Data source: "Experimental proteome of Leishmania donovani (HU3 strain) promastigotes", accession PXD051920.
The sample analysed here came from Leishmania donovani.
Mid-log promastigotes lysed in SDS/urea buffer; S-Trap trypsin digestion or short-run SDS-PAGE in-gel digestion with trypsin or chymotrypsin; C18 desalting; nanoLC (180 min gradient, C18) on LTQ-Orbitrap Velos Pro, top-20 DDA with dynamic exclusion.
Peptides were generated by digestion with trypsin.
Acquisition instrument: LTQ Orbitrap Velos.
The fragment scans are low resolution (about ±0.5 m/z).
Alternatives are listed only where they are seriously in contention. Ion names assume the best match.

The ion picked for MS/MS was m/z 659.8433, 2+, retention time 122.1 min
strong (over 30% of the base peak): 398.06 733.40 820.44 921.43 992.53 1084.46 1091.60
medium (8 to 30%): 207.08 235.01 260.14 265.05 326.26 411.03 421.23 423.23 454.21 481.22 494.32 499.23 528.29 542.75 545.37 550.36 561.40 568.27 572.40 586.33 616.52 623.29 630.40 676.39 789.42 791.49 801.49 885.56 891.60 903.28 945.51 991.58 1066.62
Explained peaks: 423.23 y3, 494.32 y4, 733.40 y7, 820.44 y8, 921.43 y9, 1084.46 y10, 542.75 y10 2+, 616.52 y11 2+, 235.01 b2, 398.06 b3, 499.23 b4, 586.33 b5, 481.22 b4-H2O, 568.27 b5-H2O, 207.08 a2
Proposed peptides:
1. SFYTSPAAALYK | 0.99
Modifications: none | Monoisotopic mass: 1317.6605 Da | Share of listed intensity explained: 55% | Cleavages seen: 7 of 11 | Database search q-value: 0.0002 | Neutral mass: 1317.672 Da | Order not fixed by the main ion series: P6-A8, L10-K12